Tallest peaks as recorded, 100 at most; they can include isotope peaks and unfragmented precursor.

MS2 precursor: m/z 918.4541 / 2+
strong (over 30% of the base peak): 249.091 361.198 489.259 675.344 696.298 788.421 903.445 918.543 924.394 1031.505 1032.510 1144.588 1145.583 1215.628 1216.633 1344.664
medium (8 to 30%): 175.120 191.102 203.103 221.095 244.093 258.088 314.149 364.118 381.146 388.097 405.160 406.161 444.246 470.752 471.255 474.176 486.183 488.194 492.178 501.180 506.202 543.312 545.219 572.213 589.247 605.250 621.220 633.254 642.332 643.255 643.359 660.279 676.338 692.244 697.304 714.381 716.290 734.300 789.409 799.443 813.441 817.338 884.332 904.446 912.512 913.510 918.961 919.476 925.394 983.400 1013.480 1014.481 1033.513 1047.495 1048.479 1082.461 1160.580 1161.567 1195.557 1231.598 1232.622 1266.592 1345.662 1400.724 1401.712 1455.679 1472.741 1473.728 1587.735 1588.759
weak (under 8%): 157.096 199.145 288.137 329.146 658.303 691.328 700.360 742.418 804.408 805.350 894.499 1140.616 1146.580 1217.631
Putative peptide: VVSTGVQAGIPMPC(+57.02)FTTA
Match probability: 0.90
Mods: carbamidomethylation on C14 | Formula: C80H130N20O25S2 | Precursor error: -1.1 ppm | Intensity explained: 18% | Backbone bonds with an ion: 8 of 17 | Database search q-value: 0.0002 | Measured neutral mass: 1834.894 Da | Order not shown by the fragments: S3-G5, Q7-A8, P11-M12, P13-T16, T17-A18
Peak labels:
y2	191.102
b2	199.145
b5	444.246
b6	543.312
y6	696.298
y6 isotope	697.304
b8	742.418
b9	799.443
b10-H2O	894.499
b10	912.512
b10 isotope	913.510
y8	924.394
y8 isotope	925.394
b12	1140.616

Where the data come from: Species of origin: Cricetulus griseus. The proteins underwent trypsin digestion. The instrument in this experiment was Orbitrap Eclipse; ions were fragmented by HCD.